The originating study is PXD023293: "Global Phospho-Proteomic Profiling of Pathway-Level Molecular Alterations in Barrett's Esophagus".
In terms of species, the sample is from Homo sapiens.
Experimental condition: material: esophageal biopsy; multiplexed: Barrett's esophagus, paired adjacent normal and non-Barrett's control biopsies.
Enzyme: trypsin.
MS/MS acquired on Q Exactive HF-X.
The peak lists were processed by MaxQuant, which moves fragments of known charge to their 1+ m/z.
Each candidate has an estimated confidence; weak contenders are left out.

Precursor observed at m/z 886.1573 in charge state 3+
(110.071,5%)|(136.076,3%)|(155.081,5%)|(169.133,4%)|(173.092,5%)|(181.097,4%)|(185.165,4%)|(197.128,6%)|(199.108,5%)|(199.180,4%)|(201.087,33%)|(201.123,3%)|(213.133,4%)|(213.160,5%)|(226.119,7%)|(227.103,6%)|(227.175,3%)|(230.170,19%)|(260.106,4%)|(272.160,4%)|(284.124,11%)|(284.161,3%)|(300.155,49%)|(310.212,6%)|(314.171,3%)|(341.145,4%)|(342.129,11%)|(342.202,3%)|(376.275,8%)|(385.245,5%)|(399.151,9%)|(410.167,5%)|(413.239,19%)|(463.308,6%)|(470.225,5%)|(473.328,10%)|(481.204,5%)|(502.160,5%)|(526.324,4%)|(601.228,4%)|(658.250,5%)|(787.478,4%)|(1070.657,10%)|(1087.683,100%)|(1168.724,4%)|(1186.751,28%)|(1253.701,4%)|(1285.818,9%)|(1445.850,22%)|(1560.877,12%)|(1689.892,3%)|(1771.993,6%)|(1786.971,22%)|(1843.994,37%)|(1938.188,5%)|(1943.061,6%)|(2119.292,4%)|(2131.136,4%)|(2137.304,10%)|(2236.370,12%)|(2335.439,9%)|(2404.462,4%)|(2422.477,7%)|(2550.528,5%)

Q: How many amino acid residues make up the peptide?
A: Residues: 22.

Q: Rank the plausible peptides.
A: AEVLISTVGPEDC[Carbamidomethyl]VVPFLTRPK[TMT6plex]
Match confidence: secure, 99%
Could also be: none

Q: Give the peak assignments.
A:
376.275	y1
473.328	y2
1087.683	y7
1186.751	y8
1285.818	y9
1445.850	y10
1560.877	y11
1786.971	y13
1843.994	y14
1943.061	y15
2131.136	y17
201.087	b2
300.155	b3
413.239	b4
526.324	b5
1070.657	y7-NH3
173.092	a2
272.160	a3
385.245	a4
155.081	int. GP
169.133	int. VP-CO
185.165	int. VL-CO
197.128	int. VP
199.108	int. PE-CO
199.180	int. LI-CO
201.123	int. IS
213.160	int. VL
227.103	int. PE
227.175	int. LI
260.106	int. C[Carbamidomethyl]V
284.124	int. GPE
342.129	int. PED
342.202	int. EVL
399.151	int. GPED
502.160	int. PEDC[Carbamidomethyl]
601.228	int. PEDC[Carbamidomethyl]V
230.170	intact tag